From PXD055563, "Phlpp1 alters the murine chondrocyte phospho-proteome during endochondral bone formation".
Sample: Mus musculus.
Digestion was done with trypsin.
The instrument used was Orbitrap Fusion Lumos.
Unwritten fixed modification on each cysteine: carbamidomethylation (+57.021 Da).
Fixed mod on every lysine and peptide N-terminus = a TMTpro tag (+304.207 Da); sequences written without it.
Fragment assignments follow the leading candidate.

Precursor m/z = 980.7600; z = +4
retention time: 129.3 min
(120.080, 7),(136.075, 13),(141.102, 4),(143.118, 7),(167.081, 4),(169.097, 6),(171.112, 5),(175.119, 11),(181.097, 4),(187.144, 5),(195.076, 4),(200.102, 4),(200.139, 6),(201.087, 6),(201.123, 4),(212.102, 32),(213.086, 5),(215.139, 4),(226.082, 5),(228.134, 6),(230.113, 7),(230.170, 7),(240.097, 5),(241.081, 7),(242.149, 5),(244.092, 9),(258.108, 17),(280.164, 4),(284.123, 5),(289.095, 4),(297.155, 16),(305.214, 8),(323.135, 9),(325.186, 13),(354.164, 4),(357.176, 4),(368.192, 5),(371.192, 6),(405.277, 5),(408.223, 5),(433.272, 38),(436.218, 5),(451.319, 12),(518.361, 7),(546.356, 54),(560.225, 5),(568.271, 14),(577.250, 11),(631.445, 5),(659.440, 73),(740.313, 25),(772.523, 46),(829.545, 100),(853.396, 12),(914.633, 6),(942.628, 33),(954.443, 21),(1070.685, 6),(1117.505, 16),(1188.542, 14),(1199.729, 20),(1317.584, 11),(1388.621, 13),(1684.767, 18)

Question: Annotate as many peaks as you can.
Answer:
y1	175.119
y4	577.250
y5	740.313
y6	853.396
y7	954.443
y8	1117.505
y9	1188.542
y10	1317.584
y11	1388.621
y14	1684.767
b1	433.272
b2	546.356
b3	659.440
b4	772.523
b5	829.545
b6	942.628
b7	1070.685
b8	1199.729
y4-NH3	560.225
a1	405.277
a2	518.361
a3	631.445
a6	914.633
int PA-CO	141.102
int LG-CO	143.118
int PA	169.097
int LG	171.112
int TI-CO	187.144
int AQ	200.102
int LN-CO	200.139
int AE	201.087
int PN	212.102
int DP	213.086
int TI	215.139
int NE-H2O	226.082
int LN	228.134
int QE-CO	230.113
int QE-H2O	240.097
int IQ	242.149
int NE	244.092
int QE	258.108
int DPA	284.123
int CQ	289.095
int PAQ	297.155
int PNI	325.186
int LNE	357.176
int PAQA	368.192
int IQE	371.192
int PNIQD	568.271
imm(Y)	136.075
tag ion	305.214

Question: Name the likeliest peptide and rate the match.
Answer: QILLGIQELLNEPNIQDPAQAEAYTIYCQNR
Probability: 99%

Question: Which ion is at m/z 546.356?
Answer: Peak at m/z 546.356, assigned b2: the first 2 residues (QI), charge 1+.

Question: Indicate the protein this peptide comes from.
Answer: SUMO-conjugating enzyme UBC9 (Ube2i, P63280), residues 111 to 141.

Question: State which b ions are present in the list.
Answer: b1, b2, b3, b4, b5, b6, b7 and b8.